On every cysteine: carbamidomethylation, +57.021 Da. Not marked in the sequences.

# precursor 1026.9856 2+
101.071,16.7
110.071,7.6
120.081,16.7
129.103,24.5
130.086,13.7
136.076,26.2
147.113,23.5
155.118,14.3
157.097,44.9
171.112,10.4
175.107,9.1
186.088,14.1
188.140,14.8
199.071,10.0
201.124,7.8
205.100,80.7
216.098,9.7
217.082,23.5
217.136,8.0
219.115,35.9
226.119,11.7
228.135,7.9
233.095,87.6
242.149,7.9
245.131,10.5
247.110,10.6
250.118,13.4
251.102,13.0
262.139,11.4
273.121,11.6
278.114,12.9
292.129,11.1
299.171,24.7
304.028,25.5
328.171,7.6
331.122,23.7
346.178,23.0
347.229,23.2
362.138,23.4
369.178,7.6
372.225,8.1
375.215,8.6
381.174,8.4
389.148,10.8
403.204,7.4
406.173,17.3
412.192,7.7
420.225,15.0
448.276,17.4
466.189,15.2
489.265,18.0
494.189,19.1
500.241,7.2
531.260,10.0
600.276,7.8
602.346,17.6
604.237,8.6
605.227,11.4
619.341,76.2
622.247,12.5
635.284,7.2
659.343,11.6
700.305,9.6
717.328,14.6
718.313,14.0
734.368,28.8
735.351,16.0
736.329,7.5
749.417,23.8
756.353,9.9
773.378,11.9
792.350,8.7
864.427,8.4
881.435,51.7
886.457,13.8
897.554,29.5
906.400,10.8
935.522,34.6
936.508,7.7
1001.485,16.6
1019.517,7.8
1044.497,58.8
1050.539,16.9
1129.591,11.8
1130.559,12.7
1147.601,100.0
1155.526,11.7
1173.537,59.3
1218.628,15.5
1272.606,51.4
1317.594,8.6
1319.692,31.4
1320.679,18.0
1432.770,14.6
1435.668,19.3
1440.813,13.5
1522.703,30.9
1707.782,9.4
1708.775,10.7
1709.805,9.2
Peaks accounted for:
| m/z | ion |
|---|---|
| 147.113 | y1 +K |
| 347.229 | y3 +SI |
| 448.276 | y4 +T |
| 619.341 | y6 +GN |
| 734.368 | y7 +D |
| 881.435 | y8 +F |
| 1044.497 | y9 +Y |
| 1173.537 | y10 +E |
| 1272.606 | y11 +V |
| 1435.668 | y12 +Y |
| 1522.703 | y13 +S |
| 1707.782 | y15 +GQ |
| 233.095 | b2 +TM |
| 346.178 | b3 +L |
| 403.204 | b4 +G |
| 531.260 | b5 +Q |
| 129.103 | y1-H2O |
| 130.086 | y1-NH3 |
| 1155.526 | y10-H2O |
| 328.171 | b3-H2O |
| 600.276 | b6-H2O |
| 205.100 | a2 |
| 273.121 | internal GQS |
| 299.171 | internal LGQ |
| 101.071 | imm Q |
| 120.081 | imm F |
| 136.076 | imm Y |
| 1708.775 | y15 M+1 |
Suggested sequence: TMLGQSYVEYFDGNTSIK
Est. probability: 99%
Elemental formula: C91H137N21O31S | Monoisotopic mass: 2051.9510 Da | Error: +2.7 ppm | Intensity explained: 43% | Bonds covered: 14 of 17 | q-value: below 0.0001 | Measured neutral mass: 2051.957 Da

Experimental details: Sample organism: Helicobacter cinaedi CCUG 18818 = ATCC BAA-847. Recorded for this sample: strain: ATCC BAA-847. The enzyme used for digestion was trypsin. Instrument: Q Exactive HF.